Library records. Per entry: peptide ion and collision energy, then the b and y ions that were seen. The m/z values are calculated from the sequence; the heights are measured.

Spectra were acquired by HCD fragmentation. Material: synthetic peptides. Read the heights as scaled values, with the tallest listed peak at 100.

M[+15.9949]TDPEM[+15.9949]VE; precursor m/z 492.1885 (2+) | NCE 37
148.060	100	y1
247.129	19	y2
249.090	24	b2
364.117	30	b3
461.170	11	b4
590.213	44	b5
737.248	10	b6

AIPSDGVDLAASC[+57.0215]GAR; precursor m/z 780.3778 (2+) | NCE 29
175.119	6	y1
185.128	5	b2
303.178	4	y3
463.208	5	y4
550.240	12	y5
621.277	26	y6
640.330	2	b7
688.317	100	y14^2+
692.314	35	y7
744.859	2	y15^2+
755.357	5	b8
805.398	27	y8
920.425	55	y9
1019.494	9	y10
1076.515	21	y11
1191.542	20	y12
1278.574	23	y13
1375.627	22	y14

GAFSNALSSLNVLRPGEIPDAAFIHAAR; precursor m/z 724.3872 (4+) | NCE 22
175.119	3	y1
276.134	11	b3
363.166	9	b4
454.252	5	y4
477.209	6	b5
534.783	13	y10^2+
540.958	9	y15^3+
548.246	13	b6
567.336	4	y5
578.653	4	y16^3+
591.325	3	y11^2+
649.690	15	y18^3+
661.330	9	b7
687.385	10	y19^3+
715.891	35	b14^2+
716.396	63	y20^3+
732.883	41	y14^2+
745.406	100	y21^3+
748.362	5	b8
783.101	82	y22^3+
806.780	33	y23^3+
844.794	27	y24^3+
857.450	5	b17^2+
873.805	36	y25^3+
1117.606	5	y21^2+

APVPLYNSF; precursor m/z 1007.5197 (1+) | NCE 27
166.086	1	y1
169.097	3	b2
253.118	1	y2
268.166	4	b3
365.218	4	b4
367.161	1	y3
478.302	9	b5
530.225	6	y4
641.366	11	b6
643.309	1	y5
740.361	100	y6
755.409	6	b7
839.430	4	y7
842.441	4	b8
936.483	2	y8

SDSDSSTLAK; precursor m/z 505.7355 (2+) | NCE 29
147.113	18	y1
203.066	76	b2
218.150	13	y2
290.098	9	b3
331.234	6	y3
405.125	2	b4
432.282	6	y4
519.314	13	y5
606.346	40	y6
721.373	30	y7
808.405	100	y8
923.432	11	y9

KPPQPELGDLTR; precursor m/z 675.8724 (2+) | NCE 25
175.119	2	y1
226.155	8	b2
276.167	1	y2
389.251	7	y3
450.743	1	y8^2+
451.266	4	b4
514.772	1	y9^2+
561.299	1	y5
563.299	8	y10^2+
611.825	100	y11^2+
674.383	2	y6
677.362	1	b6
790.446	1	b7
803.426	1	y7
900.479	12	y8
962.494	4	b9
1028.537	2	y9
1075.578	1	b10
1125.590	21	y10
1176.626	1	b11
1222.643	2	y11

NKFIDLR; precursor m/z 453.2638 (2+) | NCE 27
175.119	4	y1
243.145	18	b2
288.203	100	y2
332.195	1	y5^2+
390.214	16	b3
396.242	15	y6^2+
403.230	8	y3
503.298	3	b4
516.314	32	y4
618.325	19	b5
663.382	99	y5
731.409	1	b6
791.477	2	y6

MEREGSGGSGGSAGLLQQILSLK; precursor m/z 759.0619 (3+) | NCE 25
147.113	23	y1
260.197	16	y2
261.090	3	b2
347.229	100	y3
351.231	1	y6^2+
402.669	1	b8^2+
415.261	8	y7^2+
417.191	4	b3
446.185	2	b9^2+
460.313	40	y4
471.803	21	y8^2+
474.696	4	b10^2+
503.206	11	b11^2+
528.345	7	y9^2+
546.234	4	b4
546.722	20	b12^2+
556.856	8	y10^2+
573.397	22	y5
582.241	16	b13^2+
592.374	9	y11^2+
603.255	3	b5
610.752	42	b14^2+
635.890	3	y12^2+
664.401	1	y13^2+
667.294	44	b15^2+
690.288	4	b6
692.912	1	y14^2+
701.456	46	y6
723.836	21	b16^2+
736.428	1	y15^2+
747.309	4	b7
787.865	12	b17^2+
793.449	1	y17^2+
804.331	6	b8
829.514	92	y7
851.894	30	b18^2+
891.362	8	b9
908.436	25	b19^2+
942.598	89	y8
948.384	8	b10
964.978	11	b20^2+
1005.405	12	b11
1008.048	1	y21^2+
1008.494	3	b21^2+
1055.682	17	y9
1065.036	1	b22^2+
1072.569	1	y22^2+
1092.438	14	b12
1112.704	57	y10
1163.475	17	b13
1183.741	12	y11
1220.496	28	b14
1270.773	3	y12
1327.794	1	y13
1333.580	22	b15
1384.816	1	y14
1446.664	10	b16
1574.723	3	b17

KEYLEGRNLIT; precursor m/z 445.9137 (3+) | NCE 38
120.066	100	y1
211.108	1	b3^2+
233.150	2	y2
258.145	12	b2
421.208	13	b3
438.732	16	b7^2+
495.754	46	b8^2+
534.292	7	b4
552.296	9	b9^2+
604.320	3	y10^2+
663.335	2	b5
673.399	1	y6
802.442	1	y7
876.457	2	b7
990.500	13	b8
1103.584	3	b9

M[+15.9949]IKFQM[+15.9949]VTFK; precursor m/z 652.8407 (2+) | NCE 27
147.113	57	y1
261.127	44	b2
294.181	80	y2
389.222	12	b3
395.229	48	y3
406.196	19	b6^2+
458.733	17	y7^2+
494.297	12	y4
506.254	25	b8^2+
522.781	97	y8^2+
536.290	15	b4
579.323	16	y9^2+
641.333	21	y5
769.391	35	y6
811.384	13	b6
910.453	13	b7
916.460	100	y7
1011.500	27	b8
1044.555	96	y8

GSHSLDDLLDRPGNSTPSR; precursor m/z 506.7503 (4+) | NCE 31
175.119	8	y1
180.106	7	y3^2+
230.629	1	y4^2+
262.151	4	y2
282.120	6	b3
299.135	1	b6^2+
356.648	6	b7^2+
359.204	56	y3
369.152	6	b4
408.204	3	y8^2+
413.190	5	b8^2+
436.218	1	b12^3+
460.251	4	y4
482.236	3	b5
486.254	19	y9^2+
522.250	1	b15^3+
543.768	73	y10^2+
547.283	3	y5
597.263	8	b6
600.310	100	y11^2+
605.297	3	b11^2+
656.852	5	y12^2+
682.334	3	b13^2+
712.290	38	b7
714.365	2	y13^2+
718.348	1	y7
739.355	5	b14^2+
771.879	1	y14^2+
782.871	5	b15^2+
815.401	10	y8
825.374	22	b8
828.421	2	y15^2+
938.458	1	b9